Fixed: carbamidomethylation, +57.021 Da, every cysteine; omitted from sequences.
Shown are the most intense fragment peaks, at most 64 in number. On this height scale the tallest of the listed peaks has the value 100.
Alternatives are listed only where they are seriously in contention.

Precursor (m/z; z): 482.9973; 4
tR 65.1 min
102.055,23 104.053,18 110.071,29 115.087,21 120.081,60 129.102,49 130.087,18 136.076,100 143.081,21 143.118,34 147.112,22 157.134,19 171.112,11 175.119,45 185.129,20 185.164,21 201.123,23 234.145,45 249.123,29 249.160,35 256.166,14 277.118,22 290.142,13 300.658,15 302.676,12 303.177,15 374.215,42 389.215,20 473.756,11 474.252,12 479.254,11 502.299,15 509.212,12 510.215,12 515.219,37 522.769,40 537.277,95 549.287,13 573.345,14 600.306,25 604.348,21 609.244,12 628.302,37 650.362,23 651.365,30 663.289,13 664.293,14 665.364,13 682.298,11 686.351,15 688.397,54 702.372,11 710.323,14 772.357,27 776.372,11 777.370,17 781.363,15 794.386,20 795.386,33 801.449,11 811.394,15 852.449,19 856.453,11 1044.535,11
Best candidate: ERDGGLSGISTGIHSLDSK
Est. probability: 99%
Molecular formula: C79H133N25O31 | Share of listed intensity explained: 27% | Cleavages seen: 10 of 18 | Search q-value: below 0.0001 | Order not fixed by the main ion series: E1-G5, S7-G8, G12-I13, S15-D17
Matched peaks: {"a1": 102.055, "imm H": 110.071, "y1-H2O": 129.102, "y1-NH3": 130.087, "y1": 147.112, "y2": 234.145, "y9++": 479.254, "b5": 515.219, "y10++": 522.769, "y5": 549.287, "a6": 600.306, "b6": 628.302, "y6": 686.351, "b8": 772.357, "y8": 856.453, "y10": 1044.535}
Apparently also in the isolation window: EPHYPGIIYAQR (3+), giving y1 175.119, y2 303.177, y3 374.215, y4 537.277, y5 650.362, b7 794.386

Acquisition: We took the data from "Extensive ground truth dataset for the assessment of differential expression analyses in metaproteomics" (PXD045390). The protease used was trypsin. Instrument and fragmentation method: Orbitrap Exploris 480, HCD.